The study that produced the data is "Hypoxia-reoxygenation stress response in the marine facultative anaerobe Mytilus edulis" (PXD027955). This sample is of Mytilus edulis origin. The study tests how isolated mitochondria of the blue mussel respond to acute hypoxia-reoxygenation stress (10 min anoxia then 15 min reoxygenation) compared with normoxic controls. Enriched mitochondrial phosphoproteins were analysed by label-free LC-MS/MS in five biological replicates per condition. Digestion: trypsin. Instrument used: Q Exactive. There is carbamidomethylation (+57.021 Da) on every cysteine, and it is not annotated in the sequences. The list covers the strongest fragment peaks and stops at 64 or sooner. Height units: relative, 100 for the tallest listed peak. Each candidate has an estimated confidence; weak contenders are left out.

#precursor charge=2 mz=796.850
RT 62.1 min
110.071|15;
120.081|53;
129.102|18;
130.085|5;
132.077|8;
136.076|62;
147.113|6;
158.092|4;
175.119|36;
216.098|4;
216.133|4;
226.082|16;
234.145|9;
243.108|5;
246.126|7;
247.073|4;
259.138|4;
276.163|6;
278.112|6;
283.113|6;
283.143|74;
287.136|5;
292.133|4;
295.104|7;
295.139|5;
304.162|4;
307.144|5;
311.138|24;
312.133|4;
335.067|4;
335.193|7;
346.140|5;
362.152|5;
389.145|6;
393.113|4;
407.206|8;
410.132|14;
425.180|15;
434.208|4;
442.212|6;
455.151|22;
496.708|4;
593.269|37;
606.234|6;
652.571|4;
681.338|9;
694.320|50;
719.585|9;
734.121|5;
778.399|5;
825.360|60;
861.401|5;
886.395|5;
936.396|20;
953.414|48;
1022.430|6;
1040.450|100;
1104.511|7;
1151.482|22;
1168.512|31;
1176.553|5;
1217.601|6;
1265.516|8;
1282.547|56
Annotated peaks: Imm-F = 120.08, Imm-Y = 136.08, y1-NH3 = 158.09, y1 = 175.12, internal QS = 216.10, internal NQ = 243.11, y2-NH3 = 259.14, y2 = 276.16, internal YN = 278.11, a2 = 283.14, b2 = 311.14, y3 = 407.21, b3 = 425.18, y5 = 593.27, y6 = 694.32, y7 = 825.36, y8-NH3 = 936.40, y8 = 953.41, y9-H2O = 1022.43, y9 = 1040.45, y10-NH3 = 1151.48, y10 = 1168.51, y11-NH3 = 1265.52, y11 = 1282.55
First choice: FYNQSQMTGEMTR - 90%
Modifications: none | Formula: C66H101N19O23S2 | Matched intensity: 73% | Bonds covered: 10 of 12 | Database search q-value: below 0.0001 | Observed mass: 1591.685 Da